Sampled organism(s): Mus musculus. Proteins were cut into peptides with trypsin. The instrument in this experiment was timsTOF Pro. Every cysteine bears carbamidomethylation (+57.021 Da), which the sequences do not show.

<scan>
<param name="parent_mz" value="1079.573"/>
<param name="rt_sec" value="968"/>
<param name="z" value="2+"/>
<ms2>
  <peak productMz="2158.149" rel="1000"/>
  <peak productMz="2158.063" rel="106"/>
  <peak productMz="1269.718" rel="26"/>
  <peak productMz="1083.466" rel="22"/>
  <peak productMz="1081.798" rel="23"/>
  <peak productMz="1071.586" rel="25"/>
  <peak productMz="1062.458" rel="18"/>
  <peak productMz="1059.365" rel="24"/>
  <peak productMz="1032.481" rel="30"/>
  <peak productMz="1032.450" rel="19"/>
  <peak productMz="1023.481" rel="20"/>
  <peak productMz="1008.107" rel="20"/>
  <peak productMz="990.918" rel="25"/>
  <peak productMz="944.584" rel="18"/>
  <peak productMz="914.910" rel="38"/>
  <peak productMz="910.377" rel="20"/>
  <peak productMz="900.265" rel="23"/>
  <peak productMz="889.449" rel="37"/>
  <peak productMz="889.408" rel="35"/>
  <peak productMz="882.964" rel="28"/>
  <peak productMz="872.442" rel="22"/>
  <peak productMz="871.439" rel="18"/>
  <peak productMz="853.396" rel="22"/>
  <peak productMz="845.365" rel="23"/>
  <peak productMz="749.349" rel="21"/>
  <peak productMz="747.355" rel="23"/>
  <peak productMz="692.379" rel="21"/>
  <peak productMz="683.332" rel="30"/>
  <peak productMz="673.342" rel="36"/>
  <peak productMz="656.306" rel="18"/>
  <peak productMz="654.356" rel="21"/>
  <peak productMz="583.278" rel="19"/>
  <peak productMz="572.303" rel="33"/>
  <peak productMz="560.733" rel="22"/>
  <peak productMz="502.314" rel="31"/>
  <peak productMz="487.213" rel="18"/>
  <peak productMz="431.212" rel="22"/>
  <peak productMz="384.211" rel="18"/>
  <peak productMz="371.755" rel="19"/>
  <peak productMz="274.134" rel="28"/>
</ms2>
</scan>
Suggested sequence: VGTNDLTTSPVELEVTTIIR
Certainty: about even, 60%
Other contenders: something unlisted, about even, 40%
Precursor neutral mass: 2157.131 Da
Ions assigned: 944.584 -> y8 | 1269.718 -> y11 | 487.213 -> b5 | 583.278 -> b6-NH3 | 683.332 -> b7-H2O | 2158.149 -> p